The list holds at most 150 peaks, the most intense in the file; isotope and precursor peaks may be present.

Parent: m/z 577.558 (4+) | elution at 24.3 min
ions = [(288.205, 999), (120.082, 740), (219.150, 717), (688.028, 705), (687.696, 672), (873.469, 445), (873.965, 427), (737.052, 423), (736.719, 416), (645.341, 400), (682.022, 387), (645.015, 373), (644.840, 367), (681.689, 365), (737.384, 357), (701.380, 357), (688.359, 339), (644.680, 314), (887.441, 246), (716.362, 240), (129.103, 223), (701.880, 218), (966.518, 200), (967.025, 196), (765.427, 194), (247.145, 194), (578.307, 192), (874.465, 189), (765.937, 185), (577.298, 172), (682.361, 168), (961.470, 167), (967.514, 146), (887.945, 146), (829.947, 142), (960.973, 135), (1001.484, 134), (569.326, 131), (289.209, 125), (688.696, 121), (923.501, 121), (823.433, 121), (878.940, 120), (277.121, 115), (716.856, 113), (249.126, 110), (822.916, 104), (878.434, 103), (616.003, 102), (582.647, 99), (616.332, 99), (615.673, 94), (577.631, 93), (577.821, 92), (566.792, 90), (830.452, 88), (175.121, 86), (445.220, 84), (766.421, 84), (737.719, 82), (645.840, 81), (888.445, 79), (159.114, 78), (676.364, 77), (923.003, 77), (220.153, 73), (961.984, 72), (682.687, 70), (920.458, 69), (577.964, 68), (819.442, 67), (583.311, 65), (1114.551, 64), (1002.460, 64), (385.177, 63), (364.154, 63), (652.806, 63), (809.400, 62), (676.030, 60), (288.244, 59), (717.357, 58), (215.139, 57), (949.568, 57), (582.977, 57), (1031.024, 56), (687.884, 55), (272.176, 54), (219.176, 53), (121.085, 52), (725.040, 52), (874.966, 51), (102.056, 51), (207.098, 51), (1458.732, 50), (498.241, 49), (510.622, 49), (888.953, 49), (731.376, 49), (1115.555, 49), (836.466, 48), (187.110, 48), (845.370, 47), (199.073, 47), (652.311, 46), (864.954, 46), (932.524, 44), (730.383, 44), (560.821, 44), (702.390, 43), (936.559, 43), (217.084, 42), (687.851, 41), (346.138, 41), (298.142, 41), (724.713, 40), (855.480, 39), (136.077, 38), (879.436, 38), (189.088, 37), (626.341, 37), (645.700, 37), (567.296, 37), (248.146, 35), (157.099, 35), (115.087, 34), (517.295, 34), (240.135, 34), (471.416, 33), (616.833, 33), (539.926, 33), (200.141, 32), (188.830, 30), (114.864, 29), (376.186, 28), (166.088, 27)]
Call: VFESVSEKLGVGRNETTADLR - very high
Monoisotopic mass: 2306.1866 Da
Intensity explained: 66%
Backbone bonds with an ion: 12 of 20
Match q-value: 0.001
From protein: NADH-quinone oxidoreductase subunit E (SAMN02745219_03255, A0A1M6LVU2)
Measured neutral mass: 2306.203 Da
Assigned peaks: 102.06 immonium E; 120.08 immonium F; 121.09 immonium F iso1; 129.10 internal GV-CO; 157.10 internal GV; 159.11 internal SV-CO; 175.12 y1; 187.11 internal SV; 189.09 internal ES-CO; 199.07 internal ES-H2O; 217.08 internal ES; 219.15 a2; 220.15 a2 iso1; 247.15 b2; 248.15 b2 iso1; 249.13 internal FE-CO; 277.12 internal FE; 288.21 y2; 289.21 y2 iso1; 364.15 internal FES; 376.19 b3; 445.22 b8-NH3(2+); 510.62 y14(3+); 566.79 y10(2+); 567.30 y10(2+) iso1; 582.65 y16(3+); 582.98 y16(3+) iso1; 583.31 y16(3+) iso2; 615.67 y17(3+); 616.00 y17(3+) iso1; 616.33 y17(3+) iso2; 644.68 y18(3+); 644.84 y12(2+); 645.02 y18(3+) iso1; 645.34 y12(2+) iso1; 645.84 y12(2+) iso2; 687.70 y19(3+); 688.03 y19(3+) iso1; 688.36 y19(3+) iso2; 688.70 y19(3+) iso3; 701.38 y13(2+); 701.88 y13(2+) iso1; 736.72 y20(3+); 737.05 y20(3+) iso1; 737.38 y20(3+) iso2; 737.72 y20(3+) iso3; 765.43 y14(2+); 829.95 y15(2+); 830.45 y15(2+) iso1; 864.95 y16-NH3(2+); 873.47 y16(2+); 873.97 y16(2+) iso1; 874.47 y16(2+) iso2; 874.97 y16(2+) iso3; 923.00 y17(2+); 923.50 y17(2+) iso1; 966.52 y18(2+); 967.03 y18(2+) iso1

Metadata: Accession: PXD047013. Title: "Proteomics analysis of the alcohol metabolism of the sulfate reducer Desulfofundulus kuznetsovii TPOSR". Material from Desulfofundulus sp. TPOSR was analysed. The sample: strain: TPOSR (DSM 110707); genome: GCF_011393055.1; material: cells; treatment: methanol (20 mM) as electron donor; time: mid-exponential phase. Proteolysis was carried out with trypsin. Which instrument and fragmentation? Orbitrap Exploris 480 and HCD.